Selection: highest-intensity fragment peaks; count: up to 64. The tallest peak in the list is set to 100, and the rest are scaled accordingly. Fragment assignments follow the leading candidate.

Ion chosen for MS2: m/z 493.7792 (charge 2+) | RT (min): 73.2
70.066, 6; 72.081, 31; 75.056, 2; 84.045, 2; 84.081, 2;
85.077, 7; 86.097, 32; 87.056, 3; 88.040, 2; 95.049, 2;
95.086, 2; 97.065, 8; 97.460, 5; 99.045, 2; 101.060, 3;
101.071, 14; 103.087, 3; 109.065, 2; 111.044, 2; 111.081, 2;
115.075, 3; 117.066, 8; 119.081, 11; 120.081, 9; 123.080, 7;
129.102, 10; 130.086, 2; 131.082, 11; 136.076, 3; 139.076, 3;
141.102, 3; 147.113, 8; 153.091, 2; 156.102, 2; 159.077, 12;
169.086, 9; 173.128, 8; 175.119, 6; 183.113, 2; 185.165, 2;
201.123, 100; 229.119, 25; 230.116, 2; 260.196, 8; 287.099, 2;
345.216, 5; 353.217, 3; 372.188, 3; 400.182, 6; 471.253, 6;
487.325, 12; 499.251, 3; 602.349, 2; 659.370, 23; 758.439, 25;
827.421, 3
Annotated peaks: 147.113 [y1 +K] | 260.196 [y2 +I] | 487.325 [y5 +GGI] | 602.349 [y6 +D] | 659.370 [y7 +G] | 758.439 [y8 +V] | 229.119 [b2 +DI] | 129.102 [y1-H2O] | 130.086 [y1-NH3] | 88.040 [a1] | 201.123 [a2] | 287.099 [int GDGG] | 72.081 [V immonium] | 84.081 [K-NH3 immonium] | 86.097 [L/I immonium]
Candidates, best first:
* DIVGDGGIIK (very high)
Modified residues: none
Formula: C43H75N11O15
Calculated mass: 985.5444 Da
Explained intensity: 59%
Bond coverage: 6 of 9
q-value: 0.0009
Protein match: peptidylprolyl isomerase (CHLRE_09g398067v5, A0A2K3DES1)
Organism: Chlamydomonas reinhardtii

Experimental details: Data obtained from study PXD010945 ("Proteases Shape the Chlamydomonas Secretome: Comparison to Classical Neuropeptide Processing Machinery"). The sample was obtained from Chlamydomonas reinhardtii. Soluble secretome of mating Chlamydomonas reinhardtii gametes (plus and minus mixed) was analysed to find proteases and cleaved extracellular matrix proteins such as pherophorins. Proteins were fractionated by SDS-PAGE gel slices and identified by LC-MS/MS. Runs are replicate secretome preparations without a comparison between conditions. Sample details: material: soluble secretome of mating gametes; extract: SDS-PAGE gel slice, tryptic digest. The protease here was trypsin. These spectra were measured on Orbitrap Fusion.